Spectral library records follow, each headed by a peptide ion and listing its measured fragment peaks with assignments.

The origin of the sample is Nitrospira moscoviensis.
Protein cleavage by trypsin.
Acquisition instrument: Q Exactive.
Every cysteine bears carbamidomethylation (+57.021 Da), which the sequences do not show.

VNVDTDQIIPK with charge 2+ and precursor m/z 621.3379
86.097 13 Imm-L/I
88.040 4 Imm-D
101.071 6 Imm-Q
101.107 3 Imm-K
120.081 4
127.086 6
129.102 16 y(1)-H2O+
130.086 5 y(1)-NH3+
136.075 11
143.117 28
147.112 18 y(1)+
169.096 25
171.112 6
175.118 5
186.123 33 a(2)+
187.107 3 int. VD-CO
187.143 13
197.091 26 b(2)-NH3+
214.118 100 b(2)+
215.102 3 int. VD
215.139 5
217.081 7 int. DT
226.154 13 y(2)-H2O+
242.148 3 int. QI
244.092 7 int. DQ
244.164 84 y(2)+
256.093 4
268.164 12
296.159 2 b(3)-NH3+
313.186 4 b(3)+
322.186 3
329.145 3 int. NVD
345.139 11 int. TDQ
349.134 3
357.177 7 int. DQI
357.247 14 y(3)+
411.184 3 b(4)-NH3+
430.227 3
442.156 3
458.222 11 int. TDQI
460.165 17 int. DTDQ
523.260 5
538.209 2
545.257 4
555.233 3
556.226 3
559.234 4
571.304 3
573.248 19
598.388 4 y(5)+
634.294 3
651.317 5
654.303 3
655.287 3
672.318 9
673.293 3
686.333 6
713.410 3 y(6)+
814.471 7 y(7)+
929.489 16 y(8)+
1028.561 8 y(9)+
1069.467 5
1070.457 7
1071.447 2
Conf.: 99%

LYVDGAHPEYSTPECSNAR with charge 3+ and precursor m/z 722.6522
153.591 4
158.091 4 y(1)-NH3+
161.092 4
170.761 5
171.075 4
172.115 8
175.119 27 y(1)+
199.107 18 int. TP
204.133 14
209.056 5
215.084 8
217.136 31
227.102 16 int. PE
235.141 5
240.097 5
245.132 9
248.114 5
249.159 100 a(2)+
266.124 18 int. GAH
277.154 31 b(2)+
278.154 7
303.202 7
304.161 10
346.151 6
353.155 9
360.196 7 y(3)+
378.164 5 int. YVD
381.152 19 int. DGAH
417.182 19 y(7)++
433.207 5
444.289 6
447.232 9 y(4)+
452.222 24
480.221 20
597.277 5
607.256 33 y(5)+
609.255 6
643.272 5
693.320 23
736.305 13 y(6)+
742.334 5
765.324 7 y(13)-H2O++
816.332 6 y(7)-NH3+
833.355 55 y(7)+
934.408 7 y(8)+
945.396 12 y(17)++
960.902 8 b(17)++
1021.429 11 y(9)+
1026.942 8 y(18)++
1031.443 17
1044.538 7
1116.538 6
1184.486 11 y(10)+
1185.505 9
1410.583 73 y(12)+
1487.366 5
1643.872 5
1771.464 6
Conf.: 99%

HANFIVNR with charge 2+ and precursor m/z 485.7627
70.066 14
72.081 7 Imm-V
72.408 14
82.743 2
84.081 20
86.097 15 Imm-L/I
92.910 2
100.185 2
104.053 4
110.071 100 Imm-H
112.086 3 Imm-R-NH3
113.108 2
117.593 2
129.102 72
136.086 3
138.065 5
141.102 4
155.117 2
158.092 2 y(1)-NH3+
169.096 10
175.118 17 y(1)+
180.989 2
181.107 28 a(2)+
183.113 3
186.085 3 int. AN
199.179 4
200.138 5
208.119 3
209.052 3
209.103 35 b(2)+
227.175 3
261.155 4
262.117 4 int. NF
268.165 4
272.135 5 y(2)-NH3+
272.170 5
301.046 3
305.134 7 b(3)-H2O+
309.878 2
333.154 6 int. ANF
371.206 3 y(3)-NH3+
375.202 5 int. NFI
386.717 10
388.229 3 y(3)+
438.703 2
450.762 2
470.350 2
475.508 2
477.916 3
501.310 4 y(4)+
505.274 26
538.940 2
604.342 4
648.376 9 y(5)+
720.369 3
745.395 4 y(6)-NH3+
762.422 21 y(6)+
772.427 10
833.457 19 y(7)+
836.220 3
857.244 2
Conf.: 99%

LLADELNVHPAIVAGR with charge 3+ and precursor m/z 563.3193
117.591 4
120.080 11
129.102 16
130.064 16
130.085 7
132.079 4
136.075 14
141.064 6
147.112 6
157.132 5 int. LA-CO
158.091 6 y(1)-NH3+
159.078 4
159.091 26
169.095 7 int. PA
170.059 9
173.127 7
175.118 18 y(1)+
183.111 4
183.148 4
185.127 6 int. LA
185.164 6
186.122 5
187.070 13 int. AD
187.085 5
197.127 4
199.180 87 a(2)+
201.105 4
211.142 5
225.123 5 int. EL-H2O
227.174 29 b(2)+
228.133 5 int. LN
237.131 6
243.132 5 int. EL
245.075 11 int. DE
282.180 5 int. PAI
300.155 4 int. LAD
303.176 8 y(3)+
316.112 14 int. ADE
342.213 4 y(7)++
357.176 7 int. ELN
358.160 5 int. DEL
401.736 11
410.742 13 y(8)++
429.193 9
472.203 5 int. DELN
515.331 5 y(5)+
517.297 4 y(10)++
517.794 5
543.239 6
586.363 5 y(6)+
629.357 4 y(12)-H2O++
638.360 8 y(12)++
642.311 5
683.416 100 y(7)+
695.875 4 y(13)++
731.396 12 y(14)++
734.351 4
779.368 5
781.398 5
799.404 10
820.478 40 y(8)+
912.497 5
919.544 11 y(9)+
1033.582 12 y(10)+
Conf.: 99%

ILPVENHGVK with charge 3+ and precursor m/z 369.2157
84.081 13 Imm-K-NH3
86.097 100 Imm-L/I
104.053 34
110.071 6 Imm-H
124.087 19
129.102 12 y(1)-H2O+
130.086 7 y(1)-NH3+
141.102 2
147.112 9 y(1)+
149.044 2
159.091 5
167.055 8
169.108 2
169.133 35 int. PV-CO
195.087 2 int. HG
195.124 3
197.128 9 int. PV
199.107 2
199.180 37 a(2)+
204.112 2
211.112 6
223.118 4
225.110 10
227.174 7 b(2)+
246.180 2 y(2)+
252.107 2 int. NH
252.631 8
257.246 7
266.628 5
275.141 3
289.136 4
293.826 5 y(8)+++
299.060 6
303.202 6 y(3)+
304.152 5
309.130 2 int. NHG
310.165 4
317.649 7
333.170 2 y(6)-H2O++
334.149 2
352.159 3
363.140 2 int. ENH-H2O
380.155 3
381.152 2 int. ENH
391.710 2 y(7)++
420.160 2
421.216 8
438.170 3 int. ENHG
440.237 6 y(8)++
449.212 8
510.246 3
537.235 5
554.301 5 y(5)+
607.296 5
608.307 2
634.287 2 int. PVENHG
636.303 2
640.349 2
648.300 2
665.336 4 y(6)-H2O+
666.319 3 y(6)-NH3+
683.345 12 y(6)+
765.383 2 y(7)-NH3+
782.411 12 y(7)+
Conf.: 99%